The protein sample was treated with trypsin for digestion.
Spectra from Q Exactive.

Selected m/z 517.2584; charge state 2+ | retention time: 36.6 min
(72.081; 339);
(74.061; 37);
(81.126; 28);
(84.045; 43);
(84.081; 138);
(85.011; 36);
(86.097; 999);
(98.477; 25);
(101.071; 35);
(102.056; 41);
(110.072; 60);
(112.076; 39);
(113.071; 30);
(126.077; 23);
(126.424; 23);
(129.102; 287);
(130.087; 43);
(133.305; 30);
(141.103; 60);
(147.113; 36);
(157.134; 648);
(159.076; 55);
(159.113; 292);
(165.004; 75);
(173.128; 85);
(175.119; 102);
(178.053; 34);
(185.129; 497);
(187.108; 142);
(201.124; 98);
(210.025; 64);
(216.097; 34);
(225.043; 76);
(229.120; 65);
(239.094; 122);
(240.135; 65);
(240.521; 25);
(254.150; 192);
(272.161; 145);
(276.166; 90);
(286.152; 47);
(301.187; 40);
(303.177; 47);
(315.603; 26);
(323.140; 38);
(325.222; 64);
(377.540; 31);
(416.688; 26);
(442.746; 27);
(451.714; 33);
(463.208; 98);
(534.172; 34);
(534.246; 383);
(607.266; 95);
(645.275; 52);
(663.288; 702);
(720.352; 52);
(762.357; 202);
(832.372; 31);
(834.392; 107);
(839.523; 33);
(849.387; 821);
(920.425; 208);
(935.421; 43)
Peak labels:
m/z 175.119: y1
m/z 303.177: y2
m/z 463.208: y3
m/z 534.246: y4
m/z 663.288: y5
m/z 762.357: y6
m/z 849.387: y7
m/z 920.425: y8
m/z 185.129: b2
m/z 272.161: b3
m/z 286.152: y2-NH3
m/z 645.275: y5-H2O
m/z 323.140: y5-H2O^2
m/z 416.688: y7-NH3^2
m/z 451.714: y8-H2O^2
m/z 254.150: b3-H2O
m/z 157.134: a2
m/z 159.076: AS internal
m/z 159.113: SV-CO internal
m/z 187.108: SV internal
m/z 201.124: VE-CO internal
m/z 229.120: VE internal
m/z 72.081: imm(V)
m/z 84.045: imm(E-H2O)
m/z 86.097: imm(L/I)
m/z 101.071: imm(Q)
m/z 102.056: imm(E)
Proposed peptides: {"LASVEAC(cam)QR": 0.99}
Modifications: carbamidomethylation on C7 | Chemical formula: C41H72N14O15S | Calculated monoisotopic mass: 1032.5022 Da | Error: +0.0 ppm | Bonds covered: 8 of 8 | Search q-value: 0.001 | Neutral mass: 1032.502 Da | Residues the ladder does not order: none